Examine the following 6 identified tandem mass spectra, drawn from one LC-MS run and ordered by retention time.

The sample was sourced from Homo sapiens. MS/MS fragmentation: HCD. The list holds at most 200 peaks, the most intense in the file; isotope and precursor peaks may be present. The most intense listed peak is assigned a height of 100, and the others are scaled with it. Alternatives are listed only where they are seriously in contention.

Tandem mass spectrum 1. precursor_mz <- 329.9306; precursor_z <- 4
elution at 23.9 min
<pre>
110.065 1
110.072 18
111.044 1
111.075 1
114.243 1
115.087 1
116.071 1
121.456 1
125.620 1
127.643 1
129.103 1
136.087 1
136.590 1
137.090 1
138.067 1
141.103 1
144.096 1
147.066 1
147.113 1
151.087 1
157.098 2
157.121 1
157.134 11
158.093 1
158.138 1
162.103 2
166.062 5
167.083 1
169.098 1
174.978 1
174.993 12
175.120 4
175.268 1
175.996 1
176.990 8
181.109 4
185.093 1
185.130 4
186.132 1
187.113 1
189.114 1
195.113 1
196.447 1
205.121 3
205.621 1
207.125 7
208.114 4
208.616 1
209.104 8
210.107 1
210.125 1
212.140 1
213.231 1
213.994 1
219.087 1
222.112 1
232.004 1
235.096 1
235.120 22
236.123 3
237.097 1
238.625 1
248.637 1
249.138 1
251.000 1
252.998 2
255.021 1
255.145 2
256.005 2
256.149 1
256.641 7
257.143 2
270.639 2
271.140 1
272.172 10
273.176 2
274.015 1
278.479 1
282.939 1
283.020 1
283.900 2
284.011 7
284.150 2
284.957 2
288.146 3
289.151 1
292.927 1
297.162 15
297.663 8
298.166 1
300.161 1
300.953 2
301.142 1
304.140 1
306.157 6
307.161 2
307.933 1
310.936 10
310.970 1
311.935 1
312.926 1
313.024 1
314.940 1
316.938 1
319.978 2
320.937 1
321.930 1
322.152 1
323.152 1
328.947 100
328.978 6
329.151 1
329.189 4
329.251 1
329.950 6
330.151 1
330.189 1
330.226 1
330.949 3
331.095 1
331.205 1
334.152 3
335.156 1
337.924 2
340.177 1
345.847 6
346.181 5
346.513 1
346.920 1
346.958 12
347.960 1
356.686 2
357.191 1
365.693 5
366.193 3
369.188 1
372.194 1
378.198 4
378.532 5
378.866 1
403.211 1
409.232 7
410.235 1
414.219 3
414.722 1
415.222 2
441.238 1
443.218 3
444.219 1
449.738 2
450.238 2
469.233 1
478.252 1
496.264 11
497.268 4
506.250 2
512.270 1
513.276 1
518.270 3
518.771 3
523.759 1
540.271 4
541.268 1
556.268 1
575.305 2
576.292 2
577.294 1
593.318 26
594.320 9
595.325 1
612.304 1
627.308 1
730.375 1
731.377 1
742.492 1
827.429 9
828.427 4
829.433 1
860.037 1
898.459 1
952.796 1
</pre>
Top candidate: LAPHAPHPSHPR (confidence 0.99)
PTMs: none; Formula: C59H89N21O14; Monoisotopic mass: 1315.6898 Da; Error: +2.7 ppm
Marked peaks: immonium H 110.07 | immonium H isotope 111.08 | y2++ 136.59 | y2++ isotope 137.09 | int(AP-CO) 141.10 | int(PS-CO) 157.10 | a2 157.13 | y1-NH3 158.09 | a2 isotope 158.14 | int(PS-H2O) 167.08 | int(AP) 169.10 | y1 175.12 | int(HA-CO) 181.11 | int(PS) 185.09 | b2 185.13 | b2 isotope 186.13 | y3++ 205.12 | y3++ isotope 205.62 | int(PH-CO) 207.13 | int(HA) 209.10 | int(HA) isotope 210.11 | b4++ 210.13 | int(PH) 235.12 | int(PH) isotope 236.12 | y4++ 248.64 | y4++ isotope 249.14 | y2-NH3 255.15 | y2-NH3 isotope 256.15 | y2 272.17 | y2 isotope 273.18 | y10++++ 283.90 | y10++++ isotope 284.15 | y5++ 297.16 | y5++ isotope 297.66 | y5++ 2nd isotope 298.17 | y8+++ 300.16 | int(HPS-H2O) 304.14 | int(APH) 306.16 | int(APH) isotope 307.16 | int(HPS) 322.15 | int(HPS) isotope 323.15 | y9+++ 345.85 | y9+++ isotope 346.18 | y9+++ 2nd isotope 346.51 | y6-H2O++ 356.69 | y6-H2O++ isotope 357.19 | y6++ 365.69 | y6++ isotope 366.19 | y10+++ 378.20 | y10+++ isotope 378.53 | y10+++ 2nd isotope 378.87 | int(PHAP) 403.21 | y3 409.23 | y3 isotope 410.24 | y7++ 414.22 | y7++ isotope 414.72 | int(HAPH) 443.22 | int(HAPH) isotope 444.22 | y8++ 449.74 | y8++ isotope 450.24 | y4-H2O 478.25 | y4 496.26 | y4 isotope 497.27 | y9++ 518.27 | y9++ isotope 518.77 | int(PHAPH) 540.27 | int(PHPSH) 556.27 | y5-H2O 575.31 | y5-NH3 576.29 | y5-NH3 isotope 577.29 | y5 593.32 | y5 isotope 594.32 | y5 2nd isotope 595.33 | y6 730.38 | y6 isotope 731.38 | y7 827.43 | y7 isotope 828.43 | y7 2nd isotope 829.43 | y8 898.46

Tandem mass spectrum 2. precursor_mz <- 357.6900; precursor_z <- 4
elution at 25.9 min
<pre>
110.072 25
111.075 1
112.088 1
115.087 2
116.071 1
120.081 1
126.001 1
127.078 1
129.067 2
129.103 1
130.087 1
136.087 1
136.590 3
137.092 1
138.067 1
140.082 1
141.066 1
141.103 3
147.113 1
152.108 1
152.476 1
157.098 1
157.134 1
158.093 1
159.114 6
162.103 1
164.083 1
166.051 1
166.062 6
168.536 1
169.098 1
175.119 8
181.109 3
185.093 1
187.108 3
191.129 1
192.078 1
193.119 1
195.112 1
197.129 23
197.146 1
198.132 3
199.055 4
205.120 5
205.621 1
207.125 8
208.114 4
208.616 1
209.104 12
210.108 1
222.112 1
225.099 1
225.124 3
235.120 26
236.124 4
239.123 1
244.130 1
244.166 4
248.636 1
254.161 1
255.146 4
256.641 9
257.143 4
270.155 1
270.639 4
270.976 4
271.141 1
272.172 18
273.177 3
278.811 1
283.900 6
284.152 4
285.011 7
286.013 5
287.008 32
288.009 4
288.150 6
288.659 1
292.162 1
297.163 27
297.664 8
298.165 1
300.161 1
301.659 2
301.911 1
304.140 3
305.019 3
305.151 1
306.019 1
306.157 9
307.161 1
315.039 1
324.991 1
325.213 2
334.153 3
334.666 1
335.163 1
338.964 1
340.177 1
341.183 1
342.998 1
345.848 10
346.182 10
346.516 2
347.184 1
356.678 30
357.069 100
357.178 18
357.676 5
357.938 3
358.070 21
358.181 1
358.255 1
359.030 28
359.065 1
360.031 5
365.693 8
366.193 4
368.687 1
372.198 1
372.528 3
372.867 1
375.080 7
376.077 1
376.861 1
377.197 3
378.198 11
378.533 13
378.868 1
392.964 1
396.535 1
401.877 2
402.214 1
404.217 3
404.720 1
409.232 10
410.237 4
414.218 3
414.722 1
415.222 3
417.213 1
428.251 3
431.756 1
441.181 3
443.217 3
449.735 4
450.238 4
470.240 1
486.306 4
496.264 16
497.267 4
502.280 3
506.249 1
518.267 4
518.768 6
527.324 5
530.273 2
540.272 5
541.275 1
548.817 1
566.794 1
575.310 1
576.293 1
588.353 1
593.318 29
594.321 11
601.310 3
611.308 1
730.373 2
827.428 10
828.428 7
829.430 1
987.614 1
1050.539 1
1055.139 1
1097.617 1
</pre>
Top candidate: (-17.03)-QLAPHAPHPSHPR (confidence 0.99)
PTMs: cyclisation to pyroglutamate on the N-terminus; Formula: C64H94N22O16; Monoisotopic mass: 1426.7218 Da; Error: +6.3 ppm
Marked peaks: immonium H 110.07 | immonium H isotope 111.08 | immonium R-NH3 112.09 | y2++ 136.59 | y2++ isotope 137.09 | int(AP-CO) 141.10 | int(PS-CO) 157.10 | y1-NH3 158.09 | int(AP) 169.10 | y1 175.12 | int(HA-CO) 181.11 | int(PS) 185.09 | a2 197.13 | a2 isotope 198.13 | y3++ 205.12 | y3++ isotope 205.62 | int(PH-CO) 207.13 | int(HA) 209.10 | int(HA) isotope 210.11 | int(SH) 225.10 | b2 225.12 | int(PH) 235.12 | int(PH) isotope 236.12 | y6+++ 244.13 | y4++ 248.64 | y2-H2O 254.16 | y2-NH3 255.15 | y2 272.17 | y2 isotope 273.18 | y10++++ 283.90 | y10++++ isotope 284.15 | y5++ 297.16 | y5++ isotope 297.66 | y5++ 2nd isotope 298.17 | y8+++ 300.16 | y11++++ 301.66 | y11++++ isotope 301.91 | int(APH) 306.16 | int(APH) isotope 307.16 | y9+++ 345.85 | y9+++ isotope 346.18 | y9+++ 2nd isotope 346.52 | y6++ 365.69 | y6++ isotope 366.19 | int(APHA) 377.20 | y10+++ 378.20 | y10+++ isotope 378.53 | y10+++ 2nd isotope 378.87 | y11+++ 401.88 | y11+++ isotope 402.21 | y3 409.23 | y3 isotope 410.24 | y7++ 414.22 | y7++ isotope 414.72 | int(HAPH) 443.22 | y8++ 449.74 | y8++ isotope 450.24 | y4 496.26 | y4 isotope 497.27 | a5 502.28 | y9++ 518.27 | b5 530.27 | int(PHAPH) 540.27 | int(PHAPH) isotope 541.28 | y10++ 566.79 | y5-H2O 575.31 | y5-NH3 576.29 | y5 593.32 | y5 isotope 594.32 | b6 601.31 | y6 730.37 | y7 827.43 | y7 isotope 828.43 | y7 2nd isotope 829.43

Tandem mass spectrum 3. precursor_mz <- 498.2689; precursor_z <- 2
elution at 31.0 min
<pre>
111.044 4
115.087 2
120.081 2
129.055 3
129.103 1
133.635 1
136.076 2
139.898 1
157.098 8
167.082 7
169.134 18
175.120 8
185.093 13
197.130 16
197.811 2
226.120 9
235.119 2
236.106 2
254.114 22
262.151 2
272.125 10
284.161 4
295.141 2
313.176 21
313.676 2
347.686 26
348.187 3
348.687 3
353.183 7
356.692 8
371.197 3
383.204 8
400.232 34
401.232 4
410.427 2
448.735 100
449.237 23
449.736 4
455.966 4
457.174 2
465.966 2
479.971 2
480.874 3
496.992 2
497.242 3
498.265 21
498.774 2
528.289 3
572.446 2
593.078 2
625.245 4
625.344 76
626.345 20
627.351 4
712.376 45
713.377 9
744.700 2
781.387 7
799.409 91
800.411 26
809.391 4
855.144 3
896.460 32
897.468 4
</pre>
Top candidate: VPSSPQPQR (confidence 0.99)
PTMs: none; Formula: C42H70N14O14; Monoisotopic mass: 994.5196 Da; Error: +3.7 ppm
Marked peaks: int(PS-CO) 157.10 | int(PS-H2O) 167.08 | a2 169.13 | y1 175.12 | int(PS) 185.09 | b2 197.13 | int(PQ) 226.12 | int(PSS-H2O) 254.11 | int(PSS) 272.13 | b3 284.16 | y5++ 313.18 | y5++ isotope 313.68 | y6-H2O++ 347.69 | y6-H2O++ isotope 348.19 | b4-H2O 353.18 | y6++ 356.69 | b4 371.20 | y3-NH3 383.20 | y3 400.23 | y3 isotope 401.23 | y8++ 448.74 | y8++ isotope 449.24 | y8++ 2nd isotope 449.74 | y4 528.29 | y5 625.34 | y5 isotope 626.35 | y5 2nd isotope 627.35 | y6 712.38 | y6 isotope 713.38 | y7 799.41 | y7 isotope 800.41 | y8 896.46 | y8 isotope 897.47

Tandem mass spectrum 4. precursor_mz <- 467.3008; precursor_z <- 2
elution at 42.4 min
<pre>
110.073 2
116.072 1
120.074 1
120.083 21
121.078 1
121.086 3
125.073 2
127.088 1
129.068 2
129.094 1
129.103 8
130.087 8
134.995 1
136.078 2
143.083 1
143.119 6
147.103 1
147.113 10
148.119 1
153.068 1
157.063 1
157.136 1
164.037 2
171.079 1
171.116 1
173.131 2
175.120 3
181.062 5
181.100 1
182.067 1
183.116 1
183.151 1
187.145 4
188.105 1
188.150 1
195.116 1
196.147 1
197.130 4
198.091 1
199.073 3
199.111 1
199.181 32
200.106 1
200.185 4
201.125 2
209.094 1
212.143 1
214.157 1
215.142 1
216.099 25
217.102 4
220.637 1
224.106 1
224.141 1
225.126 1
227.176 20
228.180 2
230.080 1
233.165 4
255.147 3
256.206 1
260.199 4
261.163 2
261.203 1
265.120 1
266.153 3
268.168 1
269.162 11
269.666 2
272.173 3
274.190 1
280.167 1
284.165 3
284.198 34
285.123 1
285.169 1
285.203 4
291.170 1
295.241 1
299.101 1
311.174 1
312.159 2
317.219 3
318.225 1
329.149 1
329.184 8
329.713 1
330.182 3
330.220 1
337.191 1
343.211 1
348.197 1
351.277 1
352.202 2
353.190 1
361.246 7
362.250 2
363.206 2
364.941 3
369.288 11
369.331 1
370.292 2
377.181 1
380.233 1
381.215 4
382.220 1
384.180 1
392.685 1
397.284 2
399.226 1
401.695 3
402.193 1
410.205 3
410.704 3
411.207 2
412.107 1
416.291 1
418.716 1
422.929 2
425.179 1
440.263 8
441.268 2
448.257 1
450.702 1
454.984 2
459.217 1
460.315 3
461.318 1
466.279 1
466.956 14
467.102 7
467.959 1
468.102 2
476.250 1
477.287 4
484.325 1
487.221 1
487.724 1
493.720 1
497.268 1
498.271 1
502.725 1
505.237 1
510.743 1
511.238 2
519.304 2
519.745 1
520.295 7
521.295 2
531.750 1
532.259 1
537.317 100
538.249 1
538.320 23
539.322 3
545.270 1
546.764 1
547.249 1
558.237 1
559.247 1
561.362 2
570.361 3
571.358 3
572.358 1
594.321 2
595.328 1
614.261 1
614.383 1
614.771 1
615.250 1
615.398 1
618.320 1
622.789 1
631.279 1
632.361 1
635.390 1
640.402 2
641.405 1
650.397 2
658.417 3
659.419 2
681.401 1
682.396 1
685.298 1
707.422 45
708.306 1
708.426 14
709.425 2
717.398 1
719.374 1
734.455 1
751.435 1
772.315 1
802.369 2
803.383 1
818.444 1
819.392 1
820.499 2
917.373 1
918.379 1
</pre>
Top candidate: LIGIPPAPR (confidence 0.99)
PTMs: none; Formula: C44H76N12O10; Monoisotopic mass: 932.5807 Da; Error: +6.8 ppm
Marked peaks: y1 175.12 | int(PP) 195.12 | a2 199.18 | a2 isotope 200.19 | y4++ 220.64 | b2 227.18 | b2 isotope 228.18 | y2-NH3 255.15 | a3 256.21 | int(PPA) 266.15 | int(GIP) 268.17 | y5++ 269.16 | y5++ isotope 269.67 | y2 272.17 | b3 284.20 | b3 isotope 285.20 | y3 343.21 | int(PPAP) 363.21 | a4 369.29 | a4 isotope 370.29 | b4 397.28 | y4 440.26 | y4 isotope 441.27 | y5-NH3 520.30 | y5-NH3 isotope 521.30 | y5 537.32 | y5 isotope 538.32 | y5 2nd isotope 539.32 | y6 650.40 | y7 707.42 | y7 isotope 708.43 | y7 2nd isotope 709.43

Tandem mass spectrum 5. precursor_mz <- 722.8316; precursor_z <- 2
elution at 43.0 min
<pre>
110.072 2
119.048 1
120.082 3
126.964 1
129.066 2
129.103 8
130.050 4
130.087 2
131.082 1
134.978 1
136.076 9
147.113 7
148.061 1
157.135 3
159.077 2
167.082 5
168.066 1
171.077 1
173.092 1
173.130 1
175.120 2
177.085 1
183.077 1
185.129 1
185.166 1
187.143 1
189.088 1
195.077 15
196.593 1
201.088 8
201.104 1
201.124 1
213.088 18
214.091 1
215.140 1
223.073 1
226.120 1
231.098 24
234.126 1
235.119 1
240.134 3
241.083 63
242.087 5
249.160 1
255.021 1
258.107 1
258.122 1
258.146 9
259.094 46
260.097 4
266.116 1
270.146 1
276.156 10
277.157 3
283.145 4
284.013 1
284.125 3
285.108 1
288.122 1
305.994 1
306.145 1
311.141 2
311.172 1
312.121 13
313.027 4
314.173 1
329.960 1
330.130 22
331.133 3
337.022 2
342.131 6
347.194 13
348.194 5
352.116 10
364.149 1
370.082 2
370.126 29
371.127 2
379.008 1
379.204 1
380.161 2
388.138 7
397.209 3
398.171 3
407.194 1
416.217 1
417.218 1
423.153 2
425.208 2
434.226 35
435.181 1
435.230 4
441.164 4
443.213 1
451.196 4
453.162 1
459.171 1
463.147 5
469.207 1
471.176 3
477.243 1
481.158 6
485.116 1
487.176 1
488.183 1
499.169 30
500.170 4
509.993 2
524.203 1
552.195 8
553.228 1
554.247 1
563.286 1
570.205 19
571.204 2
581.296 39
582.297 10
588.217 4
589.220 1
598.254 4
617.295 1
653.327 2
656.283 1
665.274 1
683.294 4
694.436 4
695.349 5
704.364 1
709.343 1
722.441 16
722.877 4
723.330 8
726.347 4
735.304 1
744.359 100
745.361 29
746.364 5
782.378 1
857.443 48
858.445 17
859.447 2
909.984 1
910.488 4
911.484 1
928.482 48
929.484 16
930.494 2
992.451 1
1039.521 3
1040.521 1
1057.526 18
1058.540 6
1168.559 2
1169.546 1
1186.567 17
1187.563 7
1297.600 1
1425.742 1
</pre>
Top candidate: EEEEAIYFSAEK (confidence 0.99)
PTMs: none; Formula: C64H93N13O25; Monoisotopic mass: 1443.6406 Da; Error: +5.6 ppm
Marked peaks: immonium F 120.08 | y1-H2O 129.10 | y1-NH3 130.09 | int(SA-CO) 131.08 | immonium Y 136.08 | y1 147.11 | int(AI-CO) 157.14 | int(SA) 159.08 | int(EA-CO) 173.09 | int(EA-H2O) 183.08 | int(AI) 185.13 | int(EA) 201.09 | a2 231.10 | b2-H2O 241.08 | b2-H2O isotope 242.09 | int(IY-CO) 249.16 | y2-H2O 258.15 | b2 259.09 | b2 isotope 260.10 | y2 276.16 | int(IY) 277.16 | int(YF-CO) 283.15 | int(SAE) 288.12 | int(FSA) 306.15 | int(YF) 311.14 | int(EEA-H2O) 312.12 | int(EAI) 314.17 | int(EEA) 330.13 | int(EEA) isotope 331.13 | y3 347.19 | int(AIY) 348.19 | b3-H2O 370.13 | b3-H2O isotope 371.13 | int(YFS-H2O) 380.16 | b3 388.14 | int(YFS) 398.17 | y4-H2O 416.22 | y4 434.23 | y4 isotope 435.23 | int(EEAI) 443.21 | int(EEEA) 459.17 | int(YFSA) 469.21 | b4-H2O 499.17 | b4-H2O isotope 500.17 | y5-H2O 563.29 | b5-H2O 570.21 | b5-H2O isotope 571.20 | y5 581.30 | y5 isotope 582.30 | b5 588.22 | b5 isotope 589.22 | b6-H2O 683.29 | y6-H2O 726.35 | y6 744.36 | y6 isotope 745.36 | y6 2nd isotope 746.36 | y7 857.44 | y7 isotope 858.45 | y7 2nd isotope 859.45 | y8 928.48 | y8 isotope 929.48 | y8 2nd isotope 930.49 | y9-H2O 1039.52 | y9-H2O isotope 1040.52 | y9 1057.53 | y10-H2O 1168.56 | y10-NH3 1169.55 | y10 1186.57 | y10 isotope 1187.56 | y11-H2O 1297.60

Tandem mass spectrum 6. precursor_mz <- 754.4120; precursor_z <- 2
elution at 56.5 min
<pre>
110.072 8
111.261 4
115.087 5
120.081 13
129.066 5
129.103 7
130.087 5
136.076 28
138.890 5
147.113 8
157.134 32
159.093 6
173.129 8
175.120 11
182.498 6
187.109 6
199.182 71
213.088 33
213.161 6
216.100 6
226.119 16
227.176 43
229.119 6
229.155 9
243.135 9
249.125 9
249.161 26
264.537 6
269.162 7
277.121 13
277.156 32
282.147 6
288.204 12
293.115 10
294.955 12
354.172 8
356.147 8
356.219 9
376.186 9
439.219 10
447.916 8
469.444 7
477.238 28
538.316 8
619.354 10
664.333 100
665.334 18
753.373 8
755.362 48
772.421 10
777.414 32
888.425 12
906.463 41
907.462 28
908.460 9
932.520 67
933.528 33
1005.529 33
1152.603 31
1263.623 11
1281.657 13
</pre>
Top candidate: LIEFVELPQYEK (confidence 0.99)
PTMs: none; Formula: C72H110N14O21; Monoisotopic mass: 1506.7970 Da; Error: +8.3 ppm
Marked peaks: immonium F 120.08 | y1-H2O 129.10 | y1-NH3 130.09 | immonium Y 136.08 | y1 147.11 | a2 199.18 | int(PQ) 226.12 | b2 227.18 | int(VE) 229.12 | int(IE) 243.14 | int(EF-CO) 249.13 | int(EF) 277.12 | int(YE) 293.12 | b3 356.22 | int(EFV) 376.19 | y3 439.22 | y5 664.33 | y5 isotope 665.33 | y6 777.41 | y7 906.46 | y7 isotope 907.46 | y7 2nd isotope 908.46 | y8 1005.53 | y9 1152.60 | y10-H2O 1263.62